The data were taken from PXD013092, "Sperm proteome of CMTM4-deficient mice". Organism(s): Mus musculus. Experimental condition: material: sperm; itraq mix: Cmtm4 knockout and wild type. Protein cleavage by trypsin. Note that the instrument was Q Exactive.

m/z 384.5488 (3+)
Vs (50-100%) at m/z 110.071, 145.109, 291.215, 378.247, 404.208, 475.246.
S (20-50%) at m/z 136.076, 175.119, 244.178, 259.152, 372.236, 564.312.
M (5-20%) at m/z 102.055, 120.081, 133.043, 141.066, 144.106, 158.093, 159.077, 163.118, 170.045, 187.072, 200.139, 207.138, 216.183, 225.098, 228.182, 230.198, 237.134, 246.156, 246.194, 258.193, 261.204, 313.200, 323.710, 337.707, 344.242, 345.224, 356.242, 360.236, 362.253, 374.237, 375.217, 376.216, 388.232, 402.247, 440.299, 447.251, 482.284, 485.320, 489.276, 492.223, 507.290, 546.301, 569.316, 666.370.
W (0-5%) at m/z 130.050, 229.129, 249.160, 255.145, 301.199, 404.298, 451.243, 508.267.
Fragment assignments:
m/z 291.215: y1
m/z 378.247: y2
m/z 404.208: b2
m/z 145.109: whole tag
m/z 475.246: b3
m/z 244.178: b1
m/z 564.312: y4
m/z 447.251: a3
m/z 102.055: Imm-E
m/z 216.183: a1
m/z 376.216: a2
m/z 489.276: y3-H2O
m/z 159.077: int. GE-CO
m/z 546.301: y4-H2O
m/z 187.072: int. GE
m/z 360.236: y2-H2O
m/z 133.043: Imm-C(cam)
m/z 507.290: y3
Interpretation: [iTRAQ4plex]-VC[Carbamidomethyl]ALGESK[iTRAQ4plex]
Conf.: 0.99
Alternative assignments: -
Chemical formula: C43[13C]6H86N12[15N]2O15S
Calculated monoisotopic mass: 1150.6260 Da
Precursor mass error: -1.2 ppm
Explained intensity: 53%
Bond coverage: 7 of 7
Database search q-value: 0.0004
From protein: WD repeat-containing protein 1 (Wdr1, O88342)
Organism: Mus musculus
Neutral mass: 1150.625 Da
Residues the ladder does not order: none